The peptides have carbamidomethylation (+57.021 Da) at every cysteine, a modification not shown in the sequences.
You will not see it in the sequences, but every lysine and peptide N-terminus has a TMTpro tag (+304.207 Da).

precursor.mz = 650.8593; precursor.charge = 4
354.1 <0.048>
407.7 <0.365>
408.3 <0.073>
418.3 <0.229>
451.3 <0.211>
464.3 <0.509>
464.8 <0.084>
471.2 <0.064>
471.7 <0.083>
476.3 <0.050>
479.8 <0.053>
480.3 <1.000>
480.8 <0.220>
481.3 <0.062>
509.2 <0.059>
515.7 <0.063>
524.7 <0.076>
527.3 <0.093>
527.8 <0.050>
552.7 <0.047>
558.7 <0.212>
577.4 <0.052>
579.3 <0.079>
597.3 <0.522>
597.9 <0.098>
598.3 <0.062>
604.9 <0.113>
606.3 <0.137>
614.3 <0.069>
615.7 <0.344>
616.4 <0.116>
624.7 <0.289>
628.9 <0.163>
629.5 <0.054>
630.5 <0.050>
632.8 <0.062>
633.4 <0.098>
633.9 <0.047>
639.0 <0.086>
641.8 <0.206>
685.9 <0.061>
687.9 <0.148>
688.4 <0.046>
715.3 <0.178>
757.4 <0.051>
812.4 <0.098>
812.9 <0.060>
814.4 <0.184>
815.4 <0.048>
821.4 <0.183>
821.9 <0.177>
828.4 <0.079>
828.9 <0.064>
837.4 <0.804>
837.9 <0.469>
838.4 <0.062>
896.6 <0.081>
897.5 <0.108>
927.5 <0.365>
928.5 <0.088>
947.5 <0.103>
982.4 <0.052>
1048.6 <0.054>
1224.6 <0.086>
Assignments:
* 451.3 = y1 +K
* 579.3 = y2 +Q
* 480.3 = y6(2+)
* 615.7 = y9(2+) +GDV
* 687.9 = y11(2+) +GS
* 837.4 = y14(2+) +PTT
* 418.3 = b1 +I
* 629.5 = b4 +PGG
* 757.4 = b5 +Q
* 814.4 = b6 +G
* 407.7 = b6(2+)
* 927.5 = b7 +L
* 464.3 = b7(2+)
* 685.9 = b12(2+)
* 821.4 = b15(2+) +GDV
* 604.9 = b10-H2O(2+)
* 812.4 = b15-H2O(2+)
* 633.4 = y3-NH3 or b11-H2O(2+)
* 815.4 = b6+i
* 928.5 = b7+i
Sequences that fit:
#1 IPGGQGLPTTGSGDVPPDAQK [very strong]
Chemical formula: C101[13C]14H188N26[15N]4O37
Calculated monoisotopic mass: 2599.4103 Da
Precursor error: -0.8 ppm
Matched intensity: 51%
Backbone bonds with an ion: 10 of 20
Protein: MucB/RseB N-terminal domain-containing protein (KY5_4729, A0A291QE18)
Location: 348-368
Order taken from the database: P2-G4, P8-T10, G11-S12, G13-V15, P16-A19

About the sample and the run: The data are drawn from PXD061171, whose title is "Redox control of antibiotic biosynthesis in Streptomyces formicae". The sample material stems from Streptomyces formicae. Experimental condition: material: whole-cell biomass; medium: SFM agar; time: 5 days growth. Protease for the digest: trypsin. Spectra were recorded on Orbitrap Eclipse using CID fragmentation. Fragment masses are of low resolution, good to about 0.5 m/z.